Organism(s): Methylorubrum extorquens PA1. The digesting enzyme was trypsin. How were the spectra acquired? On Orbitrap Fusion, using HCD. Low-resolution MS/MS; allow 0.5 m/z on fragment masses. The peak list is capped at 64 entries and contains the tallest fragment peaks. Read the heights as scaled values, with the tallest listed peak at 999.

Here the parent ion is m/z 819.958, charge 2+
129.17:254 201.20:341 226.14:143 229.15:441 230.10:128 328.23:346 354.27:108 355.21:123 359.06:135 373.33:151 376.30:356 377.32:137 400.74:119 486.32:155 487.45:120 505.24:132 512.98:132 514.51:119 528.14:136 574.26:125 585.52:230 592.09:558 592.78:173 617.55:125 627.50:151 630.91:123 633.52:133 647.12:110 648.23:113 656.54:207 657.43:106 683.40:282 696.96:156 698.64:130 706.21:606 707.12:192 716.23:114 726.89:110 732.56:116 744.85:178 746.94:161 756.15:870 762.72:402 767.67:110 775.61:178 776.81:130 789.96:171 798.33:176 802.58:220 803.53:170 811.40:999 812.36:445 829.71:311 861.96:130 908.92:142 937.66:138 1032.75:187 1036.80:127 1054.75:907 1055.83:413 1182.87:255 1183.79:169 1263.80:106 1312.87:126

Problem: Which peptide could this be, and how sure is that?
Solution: DLVEGAPKPVKEGATK (almost certain, 99%)

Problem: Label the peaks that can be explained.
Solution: 129.17 -> y1-H2O; 201.20 -> a2; 229.15 -> b2; 328.23 -> b3; 376.30 -> y4; 486.32 -> a5; 505.24 -> y5; 514.51 -> b5; 528.14 -> y10^2; 585.52 -> b6; 592.09 -> y12^2; 633.52 -> y6; 656.54 -> y13^2; 706.21 -> y14^2; 732.56 -> y7; 762.72 -> y15^2; 811.40 -> precursor-H2O^2; 829.71 -> y8; 1036.80 -> y10-H2O; 1054.75 -> y10; 1055.83 -> y10 isotope; 1182.87 -> y12; 1183.79 -> y12 isotope; 1263.80 -> b12

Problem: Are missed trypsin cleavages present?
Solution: After K11; 1 in total.

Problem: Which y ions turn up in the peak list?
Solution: y4, y5, y6, y7, y8, y10, y12, y13, y14 and y15.